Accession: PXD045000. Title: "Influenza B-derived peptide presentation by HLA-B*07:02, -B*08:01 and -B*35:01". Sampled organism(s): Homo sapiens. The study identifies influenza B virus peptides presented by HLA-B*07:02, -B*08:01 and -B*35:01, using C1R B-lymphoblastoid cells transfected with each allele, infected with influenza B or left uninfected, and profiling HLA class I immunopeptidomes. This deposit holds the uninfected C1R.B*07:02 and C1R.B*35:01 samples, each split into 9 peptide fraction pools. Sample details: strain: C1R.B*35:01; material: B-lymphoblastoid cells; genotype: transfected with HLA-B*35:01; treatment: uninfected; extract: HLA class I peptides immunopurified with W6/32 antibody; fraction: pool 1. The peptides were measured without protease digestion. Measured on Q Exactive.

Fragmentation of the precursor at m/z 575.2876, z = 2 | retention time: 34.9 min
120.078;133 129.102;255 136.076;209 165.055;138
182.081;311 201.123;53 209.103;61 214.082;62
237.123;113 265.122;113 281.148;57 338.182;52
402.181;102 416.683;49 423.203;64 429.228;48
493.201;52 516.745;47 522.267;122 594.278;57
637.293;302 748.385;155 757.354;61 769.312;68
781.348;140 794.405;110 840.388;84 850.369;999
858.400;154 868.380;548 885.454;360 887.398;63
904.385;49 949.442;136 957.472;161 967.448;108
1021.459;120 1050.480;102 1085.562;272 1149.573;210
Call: KYDEVLHM(ox)V
P(correct): 0.99
Alternatives: none
Elemental formula: C51H80N12O16S; Monoisotopic mass: 1148.5536 Da; Error: +6.1 ppm; Share of listed intensity explained: 27%; Bond coverage: 5 of 8; Protein match: Coatomer subunit alpha (COPA, P53621); Protein positions: 607-615; Organism: Homo sapiens; Neutral mass: 1148.561 Da; Stretches of unproven order: D3-L6
Matched peaks: Y immonium 136.076 | y2-CH4SO 201.123 | y2 265.122 | y3-CH4SO 338.182 | y3 402.181 | b8++ 516.745 | b6 748.385 | y7-CH4SO 794.405 | y7-H2O 840.388 | y7 858.400 | b7 885.454 | y8-CH4SO 957.472 | y8 1021.459
Likely interfering peptide: HAVDVDSGSVY, 2+, precursor 574.77. Ions: y1 182.081 | b2 209.103 | y2 281.148 | b5 522.267 | b6 637.293 | b8 781.348 | b9 868.380 | b10 967.448